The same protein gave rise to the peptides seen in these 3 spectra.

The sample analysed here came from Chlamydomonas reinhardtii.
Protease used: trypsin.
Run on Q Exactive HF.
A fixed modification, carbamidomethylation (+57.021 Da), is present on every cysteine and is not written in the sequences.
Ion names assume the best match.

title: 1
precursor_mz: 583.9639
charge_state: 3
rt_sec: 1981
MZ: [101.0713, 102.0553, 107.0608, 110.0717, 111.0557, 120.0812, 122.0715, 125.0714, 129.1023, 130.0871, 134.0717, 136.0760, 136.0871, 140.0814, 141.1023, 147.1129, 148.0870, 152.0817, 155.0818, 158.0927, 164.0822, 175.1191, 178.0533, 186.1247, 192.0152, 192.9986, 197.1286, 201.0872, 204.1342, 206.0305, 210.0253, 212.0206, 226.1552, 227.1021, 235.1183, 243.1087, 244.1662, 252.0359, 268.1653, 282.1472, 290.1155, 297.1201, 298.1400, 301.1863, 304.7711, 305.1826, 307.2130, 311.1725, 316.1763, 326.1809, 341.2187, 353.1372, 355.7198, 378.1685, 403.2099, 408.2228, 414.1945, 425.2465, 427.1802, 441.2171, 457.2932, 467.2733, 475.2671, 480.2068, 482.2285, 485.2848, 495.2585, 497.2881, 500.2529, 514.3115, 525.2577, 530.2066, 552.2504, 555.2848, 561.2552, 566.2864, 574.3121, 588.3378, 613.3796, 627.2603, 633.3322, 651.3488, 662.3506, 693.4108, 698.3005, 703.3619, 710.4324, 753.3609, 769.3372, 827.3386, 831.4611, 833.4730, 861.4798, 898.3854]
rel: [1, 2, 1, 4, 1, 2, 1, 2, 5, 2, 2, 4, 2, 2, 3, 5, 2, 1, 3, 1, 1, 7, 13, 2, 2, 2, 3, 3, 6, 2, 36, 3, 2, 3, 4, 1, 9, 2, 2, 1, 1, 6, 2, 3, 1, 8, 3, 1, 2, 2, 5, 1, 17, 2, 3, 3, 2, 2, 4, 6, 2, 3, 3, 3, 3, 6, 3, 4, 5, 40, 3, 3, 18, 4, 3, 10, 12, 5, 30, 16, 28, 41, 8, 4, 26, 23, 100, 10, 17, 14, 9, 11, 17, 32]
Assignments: y1 +K = 147.1129; y2 +P = 244.1662; y4 +GR = 457.2932; y5 +G = 514.3115; y6 +V = 613.3796; y7 +P = 710.4324; y7(2+) = 355.7198; b6 = 627.2603; b7 +A = 698.3005; b8 +A = 769.3372; b9 +E = 898.3854; y1-18 = 129.1023; y1-17 = 130.0871; y2-18 = 226.1552; y5-17 = 497.2881; y7-17 = 693.4108; b5-18 = 480.2068; a2 = 141.1023; internal PV = 197.1286; internal AE = 201.0872; internal APV = 268.1653; internal PAE = 298.1400; internal PVGG = 311.1725; internal PAEE = 427.1802; internal PVGGR = 467.2733; Imm-E = 102.0553
Best candidate: APAEEEAAEAAPVGGRPK (0.99)

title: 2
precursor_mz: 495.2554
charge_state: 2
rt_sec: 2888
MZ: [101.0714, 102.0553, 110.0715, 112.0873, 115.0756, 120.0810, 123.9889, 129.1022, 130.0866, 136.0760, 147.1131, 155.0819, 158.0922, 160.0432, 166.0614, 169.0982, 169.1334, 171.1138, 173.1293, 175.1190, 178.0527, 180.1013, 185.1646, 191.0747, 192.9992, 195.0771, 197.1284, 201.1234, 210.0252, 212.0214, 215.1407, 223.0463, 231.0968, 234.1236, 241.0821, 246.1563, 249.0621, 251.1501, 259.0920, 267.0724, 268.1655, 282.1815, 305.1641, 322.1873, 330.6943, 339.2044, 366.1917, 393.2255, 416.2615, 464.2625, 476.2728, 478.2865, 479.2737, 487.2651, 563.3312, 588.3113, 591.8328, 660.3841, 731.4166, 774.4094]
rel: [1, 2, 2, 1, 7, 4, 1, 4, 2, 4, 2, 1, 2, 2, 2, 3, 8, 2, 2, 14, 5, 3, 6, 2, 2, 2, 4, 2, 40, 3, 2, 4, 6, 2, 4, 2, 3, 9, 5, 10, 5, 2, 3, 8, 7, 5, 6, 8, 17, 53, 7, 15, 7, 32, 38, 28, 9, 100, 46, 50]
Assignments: y1 +R = 175.1190; y2 +F = 322.1873; y3 +A = 393.2255; y4 +A = 464.2625; y5 +V = 563.3312; y6 +P = 660.3841; y6(2+) = 330.6943; y7 +A = 731.4166; b2 +EE = 259.0920; y1-17 = 158.0922; y2-17 = 305.1641; b2-18 = 241.0821; a1 = 102.0553; a2 = 231.0968; internal AP = 169.0982; internal PV-28 = 169.1334; internal VA = 171.1138; internal PV = 197.1284; internal APV = 268.1655; internal APVA = 339.2044; Imm-R-17 = 112.0873; Imm-F = 120.0810
Best candidate: EEAPVAAFR (0.99)

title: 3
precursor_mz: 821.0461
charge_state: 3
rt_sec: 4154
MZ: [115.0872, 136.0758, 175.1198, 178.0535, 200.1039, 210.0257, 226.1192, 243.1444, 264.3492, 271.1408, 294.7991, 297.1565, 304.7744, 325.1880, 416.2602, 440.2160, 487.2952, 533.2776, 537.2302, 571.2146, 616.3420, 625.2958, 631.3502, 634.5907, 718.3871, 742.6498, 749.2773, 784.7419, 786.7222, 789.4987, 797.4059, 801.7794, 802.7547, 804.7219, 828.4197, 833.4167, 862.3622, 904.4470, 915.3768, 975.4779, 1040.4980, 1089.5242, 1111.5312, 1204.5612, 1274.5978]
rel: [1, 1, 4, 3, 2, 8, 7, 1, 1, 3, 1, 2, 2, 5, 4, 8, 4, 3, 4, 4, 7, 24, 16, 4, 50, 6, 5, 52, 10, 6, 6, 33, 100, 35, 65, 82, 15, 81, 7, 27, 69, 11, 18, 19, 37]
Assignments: y1 +R = 175.1198; y4 +AAV = 416.2602; y5 +A = 487.2952; y7 +GS = 631.3502; y8 +S = 718.3871; y9 +D = 833.4167; y10 +A = 904.4470; y11 +A = 975.4779; y12 +N = 1089.5242; y13 +D = 1204.5612; b7 = 749.2773; b8 +L = 862.3622; b9-18 = 915.3768; internal APQ = 297.1565; internal PQV = 325.1880; internal PQVD = 440.2160; internal PQVDNA = 625.2958
Best candidate: VGTSECDLAPQVDNAADSGSAAAVR (0.99)

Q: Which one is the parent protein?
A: Seipin (CHLRE_17g723850v5, A0A2K3CQH2).

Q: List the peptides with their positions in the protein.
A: EEAPVAAFR (188-196), APAEEEAAEAAPVGGRPK (448-465), VGTSECDLAPQVDNAADSGSAAAVR (567-591).

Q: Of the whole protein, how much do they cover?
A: 52 of 600 residues; coverage 9%.